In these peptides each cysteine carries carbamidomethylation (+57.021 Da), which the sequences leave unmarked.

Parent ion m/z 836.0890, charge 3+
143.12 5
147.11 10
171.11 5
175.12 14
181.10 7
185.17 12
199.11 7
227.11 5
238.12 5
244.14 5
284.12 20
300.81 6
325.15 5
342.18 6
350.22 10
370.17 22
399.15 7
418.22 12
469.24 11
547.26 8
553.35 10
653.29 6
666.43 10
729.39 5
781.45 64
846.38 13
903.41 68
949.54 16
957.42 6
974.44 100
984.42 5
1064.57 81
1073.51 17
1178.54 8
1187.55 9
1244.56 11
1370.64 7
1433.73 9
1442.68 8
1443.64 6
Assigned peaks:
974.44 → y9
1064.57 → b10
903.41 → y8
781.45 → b7
370.17 → internal PTGN
284.12 → internal DPA
1073.51 → y10
949.54 → b9
175.12 → y1
846.38 → y7
418.22 → y3
1244.56 → y12
469.24 → internal PTGNV
666.43 → b6
553.35 → b5
1187.55 → y11
1433.73 → b14
1442.68 → y14
547.26 → y4
181.10 → internal PT-18
399.15 → internal DPAD
199.11 → internal PT
342.18 → internal GNVA
957.42 → y9-17
227.11 → b2-17
171.11 → internal VA
244.14 → b2
143.12 → internal VA-28
Match: SRPVILDPADPTGNVAGGNQEGWR
Chance of being right: 99%
Close rivals: n/a
Molecular formula: C107H168N34O36 | Precursor mass error: +3.6 ppm | Share of listed intensity explained: 87% | Stretches of unproven order: S1-R2, P3-I5, P8-A9, P11-T12, G18-Q20, G22-W23

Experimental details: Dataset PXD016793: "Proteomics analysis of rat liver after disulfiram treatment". Species sampled: Rattus norvegicus. Sample details: strain: Sprague-Dawley; material: liver; treatment: none (standard diet alone); dose: 0 mg/kg body weight; medium: standard diet; time: 12 weeks. Cleaved with trypsin. Precursors were fragmented using HCD; instrument: Q Exactive.